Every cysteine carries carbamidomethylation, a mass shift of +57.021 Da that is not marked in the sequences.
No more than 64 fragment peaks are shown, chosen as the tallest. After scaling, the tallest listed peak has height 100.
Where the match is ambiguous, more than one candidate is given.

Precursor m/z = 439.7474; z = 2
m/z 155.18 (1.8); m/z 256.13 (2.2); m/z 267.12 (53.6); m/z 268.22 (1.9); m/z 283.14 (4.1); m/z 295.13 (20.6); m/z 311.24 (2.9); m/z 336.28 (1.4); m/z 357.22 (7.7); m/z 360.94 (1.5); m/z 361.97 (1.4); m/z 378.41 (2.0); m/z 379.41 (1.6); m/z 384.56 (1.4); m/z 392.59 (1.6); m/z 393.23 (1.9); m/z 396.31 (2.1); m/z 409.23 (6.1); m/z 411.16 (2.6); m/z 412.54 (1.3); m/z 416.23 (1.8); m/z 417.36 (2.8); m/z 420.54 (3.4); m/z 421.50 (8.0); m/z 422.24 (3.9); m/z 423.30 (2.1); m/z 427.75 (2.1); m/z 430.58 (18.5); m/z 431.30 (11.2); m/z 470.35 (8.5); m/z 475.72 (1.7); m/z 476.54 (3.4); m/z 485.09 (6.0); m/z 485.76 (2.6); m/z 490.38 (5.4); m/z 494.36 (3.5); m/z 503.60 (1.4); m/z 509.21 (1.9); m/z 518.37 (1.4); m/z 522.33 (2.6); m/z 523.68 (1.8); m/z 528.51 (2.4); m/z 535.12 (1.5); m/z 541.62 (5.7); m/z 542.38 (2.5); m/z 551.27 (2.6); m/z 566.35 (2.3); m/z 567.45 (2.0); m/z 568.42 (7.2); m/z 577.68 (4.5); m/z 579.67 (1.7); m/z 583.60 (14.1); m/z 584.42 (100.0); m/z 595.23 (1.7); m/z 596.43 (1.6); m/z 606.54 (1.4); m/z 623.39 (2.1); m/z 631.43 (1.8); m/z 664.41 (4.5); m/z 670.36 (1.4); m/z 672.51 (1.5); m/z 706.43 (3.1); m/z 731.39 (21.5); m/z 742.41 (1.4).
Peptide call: FFNLTTK[+8.0142] (prob. 0.99)
Mods: a heavy SILAC label on K7; Formula: C36[13C]6H63N7[15N]2O11; Theoretical neutral mass: 877.4789 Da; Precursor mass error: +1.5 ppm; Organism: Staphylococcus aureus; Observed mass: 877.480 Da
Fragment matches:
m/z 155.18 (1.8) ?; m/z 256.13 (2.2) y2; m/z 267.12 (53.6) a2; m/z 268.22 (1.9) ?; m/z 283.14 (4.1) ?; m/z 295.13 (20.6) b2; m/z 311.24 (2.9) ?; m/z 336.28 (1.4) ?; m/z 357.22 (7.7) y3; m/z 360.94 (1.5) ?; m/z 361.97 (1.4) ?; m/z 378.41 (2.0) ?; m/z 379.41 (1.6) ?; m/z 384.56 (1.4) ?; m/z 392.59 (1.6) ?; m/z 393.23 (1.9) ?; m/z 396.31 (2.1) ?; m/z 409.23 (6.1) b3; m/z 411.16 (2.6) ?; m/z 412.54 (1.3) ?; m/z 416.23 (1.8) ?; m/z 417.36 (2.8) ?; m/z 420.54 (3.4) ?; m/z 421.50 (8.0) ?; m/z 422.24 (3.9) ?; m/z 423.30 (2.1) ?; m/z 427.75 (2.1) ?; m/z 430.58 (18.5) p-18^2; m/z 431.30 (11.2) ?; m/z 470.35 (8.5) y4; m/z 475.72 (1.7) ?; m/z 476.54 (3.4) ?; m/z 485.09 (6.0) ?; m/z 485.76 (2.6) ?; m/z 490.38 (5.4) ?; m/z 494.36 (3.5) ?; m/z 503.60 (1.4) ?; m/z 509.21 (1.9) ?; m/z 518.37 (1.4) ?; m/z 522.33 (2.6) b4; m/z 523.68 (1.8) ?; m/z 528.51 (2.4) ?; m/z 535.12 (1.5) ?; m/z 541.62 (5.7) ?; m/z 542.38 (2.5) ?; m/z 551.27 (2.6) ?; m/z 566.35 (2.3) y5-18; m/z 567.45 (2.0) ?; m/z 568.42 (7.2) ?; m/z 577.68 (4.5) ?; m/z 579.67 (1.7) ?; m/z 583.60 (14.1) ?; m/z 584.42 (100.0) y5; m/z 595.23 (1.7) ?; m/z 596.43 (1.6) ?; m/z 606.54 (1.4) ?; m/z 623.39 (2.1) b5; m/z 631.43 (1.8) ?; m/z 664.41 (4.5) ?; m/z 670.36 (1.4) ?; m/z 672.51 (1.5) ?; m/z 706.43 (3.1) b6-18; m/z 731.39 (21.5) y6; m/z 742.41 (1.4) ?.

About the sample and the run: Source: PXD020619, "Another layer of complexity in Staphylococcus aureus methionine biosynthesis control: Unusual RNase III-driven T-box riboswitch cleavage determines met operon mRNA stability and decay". Sample species: Staphylococcus aureus subsp. aureus str. Newman. Protease used: trypsin. Fragmented by CID. Fragment masses are of low resolution, good to about 0.5 m/z.